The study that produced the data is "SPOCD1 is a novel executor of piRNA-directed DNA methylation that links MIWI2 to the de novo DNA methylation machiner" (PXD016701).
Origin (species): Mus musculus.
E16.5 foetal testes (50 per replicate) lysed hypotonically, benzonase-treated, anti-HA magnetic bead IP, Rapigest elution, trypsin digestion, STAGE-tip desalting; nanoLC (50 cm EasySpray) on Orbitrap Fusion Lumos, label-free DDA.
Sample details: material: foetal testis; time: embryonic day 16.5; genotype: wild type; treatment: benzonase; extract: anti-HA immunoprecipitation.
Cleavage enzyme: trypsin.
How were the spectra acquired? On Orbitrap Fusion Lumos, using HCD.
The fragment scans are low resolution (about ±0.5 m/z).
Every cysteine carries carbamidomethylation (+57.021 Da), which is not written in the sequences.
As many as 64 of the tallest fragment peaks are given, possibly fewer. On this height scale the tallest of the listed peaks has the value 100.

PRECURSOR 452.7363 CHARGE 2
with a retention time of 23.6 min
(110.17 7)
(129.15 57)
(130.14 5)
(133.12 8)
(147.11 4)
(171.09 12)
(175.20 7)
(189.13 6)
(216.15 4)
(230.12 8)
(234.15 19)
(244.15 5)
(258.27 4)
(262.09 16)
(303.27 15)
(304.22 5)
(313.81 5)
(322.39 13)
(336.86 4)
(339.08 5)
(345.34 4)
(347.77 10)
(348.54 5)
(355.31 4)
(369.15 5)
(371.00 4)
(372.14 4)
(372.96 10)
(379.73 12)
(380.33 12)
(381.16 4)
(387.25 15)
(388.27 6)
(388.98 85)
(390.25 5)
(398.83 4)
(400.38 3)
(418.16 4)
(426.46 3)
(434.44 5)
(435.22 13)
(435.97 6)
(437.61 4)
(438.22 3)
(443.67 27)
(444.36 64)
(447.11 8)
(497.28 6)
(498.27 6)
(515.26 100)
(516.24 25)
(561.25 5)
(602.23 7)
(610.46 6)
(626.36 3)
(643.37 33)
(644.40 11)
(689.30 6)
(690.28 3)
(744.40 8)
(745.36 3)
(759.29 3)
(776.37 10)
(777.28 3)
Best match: CTKPDRK (0.99)
Calculated mass: 903.4596 Da
Explained intensity: 48%
Cleavages seen: 6 of 6
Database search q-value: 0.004
Measured neutral mass: 903.458 Da
Residues the ladder does not order: none
Matched peaks:
147.11 y1+
303.27 y2+
418.16 y3+
515.26 y4+
643.37 y5+
322.39 y5++
744.40 y6+
262.09 b2+
390.25 b3+
602.23 b5+
379.73 b6++
129.15 y1-H2O+
497.28 y4-H2O+
626.36 y5-NH3+
133.12 a1+
234.15 a2+
443.67 prec-H2O++
516.24 y4+ iso1
644.40 y5+ iso1
745.36 y6+ iso1